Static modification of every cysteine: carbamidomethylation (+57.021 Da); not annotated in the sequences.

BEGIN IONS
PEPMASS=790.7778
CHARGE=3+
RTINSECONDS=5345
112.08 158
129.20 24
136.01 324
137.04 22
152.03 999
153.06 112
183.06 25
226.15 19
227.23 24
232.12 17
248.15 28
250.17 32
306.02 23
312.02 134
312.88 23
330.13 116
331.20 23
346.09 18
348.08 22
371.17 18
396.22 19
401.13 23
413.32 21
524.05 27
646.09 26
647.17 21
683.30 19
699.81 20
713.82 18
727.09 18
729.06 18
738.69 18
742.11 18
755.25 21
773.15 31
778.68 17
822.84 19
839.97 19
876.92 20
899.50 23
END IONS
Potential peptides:
1. (+42.01)-MKKWLLAAGLGLALATSAQAADK | highly likely
Chemical formula: C107H180N28O30S | Precursor mass error: -1.1 ppm | Matched intensity: 42% | From protein: Chaperone protein Skp (skp, P0AEU9) | Position in protein: 1-23 | Species: Escherichia coli | Observed mass: 2369.312 Da | Residues the ladder does not order: M1-K2, K3-L12, A13-L14, A15-K23
Peak labels:
129.20  y1-H2O
152.03  b2++
413.32  b3-NH3
524.05  y11++
755.25  b14++

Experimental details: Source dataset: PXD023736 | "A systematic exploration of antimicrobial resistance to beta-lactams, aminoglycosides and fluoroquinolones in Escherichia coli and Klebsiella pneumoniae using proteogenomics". Taxon: Escherichia coli. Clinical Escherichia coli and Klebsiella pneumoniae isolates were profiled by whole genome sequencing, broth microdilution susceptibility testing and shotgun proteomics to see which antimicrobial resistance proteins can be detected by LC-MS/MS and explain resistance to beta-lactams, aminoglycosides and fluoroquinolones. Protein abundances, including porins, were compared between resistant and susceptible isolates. Experimental condition: material: cell pellet; medium: Mueller-Hinton II broth; time: overnight culture. The proteins were cleaved with trypsin. Recorded with HCD fragmentation (instrument: Orbitrap Fusion Lumos). MS2 resolution: low (0.5 m/z tolerance).